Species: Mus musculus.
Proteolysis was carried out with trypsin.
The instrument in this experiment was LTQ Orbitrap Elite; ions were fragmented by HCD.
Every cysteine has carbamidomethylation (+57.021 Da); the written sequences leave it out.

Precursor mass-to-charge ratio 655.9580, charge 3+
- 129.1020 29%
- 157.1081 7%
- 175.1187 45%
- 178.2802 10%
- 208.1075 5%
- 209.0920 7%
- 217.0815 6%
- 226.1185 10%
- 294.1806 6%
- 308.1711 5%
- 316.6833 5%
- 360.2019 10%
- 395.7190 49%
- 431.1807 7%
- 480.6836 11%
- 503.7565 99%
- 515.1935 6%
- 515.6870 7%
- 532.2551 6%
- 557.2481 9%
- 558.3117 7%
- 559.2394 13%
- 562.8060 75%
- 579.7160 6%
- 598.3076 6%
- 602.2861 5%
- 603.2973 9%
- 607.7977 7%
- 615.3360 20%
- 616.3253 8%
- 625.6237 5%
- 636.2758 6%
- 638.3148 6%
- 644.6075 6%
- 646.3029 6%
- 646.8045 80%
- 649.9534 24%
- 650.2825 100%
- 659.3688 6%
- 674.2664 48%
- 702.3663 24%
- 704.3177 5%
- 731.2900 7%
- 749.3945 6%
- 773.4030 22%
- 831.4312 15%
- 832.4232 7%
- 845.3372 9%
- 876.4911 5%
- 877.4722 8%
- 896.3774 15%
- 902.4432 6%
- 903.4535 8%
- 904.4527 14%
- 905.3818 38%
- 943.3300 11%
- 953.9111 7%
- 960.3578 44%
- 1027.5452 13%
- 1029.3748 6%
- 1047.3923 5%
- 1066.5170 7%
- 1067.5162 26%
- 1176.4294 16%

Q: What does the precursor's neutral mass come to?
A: The neutral mass is 1964.852 Da, from (m/z − 1.00728) × 3.

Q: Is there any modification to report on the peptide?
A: No.

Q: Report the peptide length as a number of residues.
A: Residue count: 18.

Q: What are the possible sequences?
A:
#1 RGGCQDGNDSEASGPFRR | 0.99

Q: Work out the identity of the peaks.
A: 650.2825 is parent-NH3³⁺ | 503.7565 is y9²⁺ | 646.8045 is y12²⁺ | 395.7190 is y7²⁺ | 674.2664 is b6 | 175.1187 is y1 | 960.3578 is b9 | 905.3818 is y17²⁺ | 702.3663 is y6-NH3 | 649.9534 is parent-H2O³⁺ | 773.4030 is y7-NH3 | 615.3360 is y5-NH3 | 1176.4294 is b11 | 896.3774 is b17²⁺ | 559.2394 is b5 | 480.6836 is b9²⁺ | 943.3300 is b9-NH3 | 360.2019 is y6²⁺ | 845.3372 is b8 | 558.3117 is y4-NH3 | 157.1081 is y1-H2O | 515.6870 is b10-NH3²⁺ | 731.2900 is b7 | 431.1807 is b4 | 217.0815 is internal SE | 515.1935 is b10-H2O²⁺ | 1029.3748 is b10-H2O | 579.7160 is b11-H2O²⁺ | 902.4432 is y8-NH3 | 1047.3923 is b10 | 316.6833 is y5²⁺ | 308.1711 is y5-NH3²⁺ | 704.3177 is y13²⁺

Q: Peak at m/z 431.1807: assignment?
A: Peak m/z 431.1807 -> b4: the first 4 residues (RGGC), charge 1+.

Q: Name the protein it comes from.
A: ATP-dependent RNA helicase DDX4 (Ddx4, Q61496), residues 105 to 122.

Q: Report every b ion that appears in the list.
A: b4, b5, b6, b7, b8, b9, b10, b11 and b17.